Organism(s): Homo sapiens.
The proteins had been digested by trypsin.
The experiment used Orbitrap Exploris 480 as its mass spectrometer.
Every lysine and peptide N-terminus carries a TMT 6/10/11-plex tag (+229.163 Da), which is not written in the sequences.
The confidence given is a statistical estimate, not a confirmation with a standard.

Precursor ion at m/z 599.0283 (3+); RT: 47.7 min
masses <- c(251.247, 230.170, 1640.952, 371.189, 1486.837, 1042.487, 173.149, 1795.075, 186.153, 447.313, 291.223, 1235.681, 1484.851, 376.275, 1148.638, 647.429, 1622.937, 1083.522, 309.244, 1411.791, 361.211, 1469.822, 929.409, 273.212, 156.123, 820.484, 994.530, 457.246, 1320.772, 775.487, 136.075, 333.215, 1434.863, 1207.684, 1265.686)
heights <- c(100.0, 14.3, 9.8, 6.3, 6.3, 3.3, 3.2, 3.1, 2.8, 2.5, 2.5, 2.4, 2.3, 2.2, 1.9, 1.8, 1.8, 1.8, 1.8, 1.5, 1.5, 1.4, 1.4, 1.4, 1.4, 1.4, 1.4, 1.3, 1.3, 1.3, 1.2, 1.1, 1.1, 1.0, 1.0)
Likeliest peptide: MTNSKQSIAK
Posterior probability: 0.90
Also possible: n/a
Modifications: only the fixed ones
Theoretical neutral mass: 1794.0642 Da
Precursor error: -0.6 ppm
Protein match: Vinculin (VCL, P18206)
Taxon: Homo sapiens
Precursor neutral mass: 1794.063 Da
Cleavage: one end was not made by the enzyme
Marked peaks: 230.170: cleaved tag, 333.215: a1, 361.211: b1, 376.275: y1, 447.313: y2, 647.429: y4, 775.487: y5, 1207.684: a7, 1235.681: b7, 1434.863: y9, 1795.075: precursor